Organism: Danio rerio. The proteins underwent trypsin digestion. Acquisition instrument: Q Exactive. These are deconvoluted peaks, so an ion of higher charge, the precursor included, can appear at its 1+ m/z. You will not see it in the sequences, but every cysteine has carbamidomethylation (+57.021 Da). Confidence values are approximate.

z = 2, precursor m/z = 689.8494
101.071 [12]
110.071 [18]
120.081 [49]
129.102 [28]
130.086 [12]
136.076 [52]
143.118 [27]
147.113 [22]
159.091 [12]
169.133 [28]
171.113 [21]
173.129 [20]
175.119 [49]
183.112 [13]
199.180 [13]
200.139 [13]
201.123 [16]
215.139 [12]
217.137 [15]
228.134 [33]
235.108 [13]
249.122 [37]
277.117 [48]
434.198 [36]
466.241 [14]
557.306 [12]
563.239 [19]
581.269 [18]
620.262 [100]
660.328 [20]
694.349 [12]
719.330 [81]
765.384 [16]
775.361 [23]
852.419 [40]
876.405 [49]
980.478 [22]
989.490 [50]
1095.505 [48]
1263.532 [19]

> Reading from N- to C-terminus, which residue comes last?
Arginine (R)

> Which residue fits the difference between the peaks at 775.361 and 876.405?
A gap of 101.044 fits threonine (T), residue mass 101.048.

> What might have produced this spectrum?
EFILTDEEVQR - 0.95

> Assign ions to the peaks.
ion	m/z
immonium Q	101.071
immonium F	120.081
y1	175.119
a2	249.122
b2	277.117
y5	660.328
y6	775.361
y7	876.405
y8	989.490
Further peaks fit a co-eluting peptide: GLIDQSALDQYR, 2+, precursor 689.85. Ions: b2 171.113, y3 466.241, y4 581.269, y5 694.349, y6 765.384, y7 852.419, y8 980.478, y9 1095.505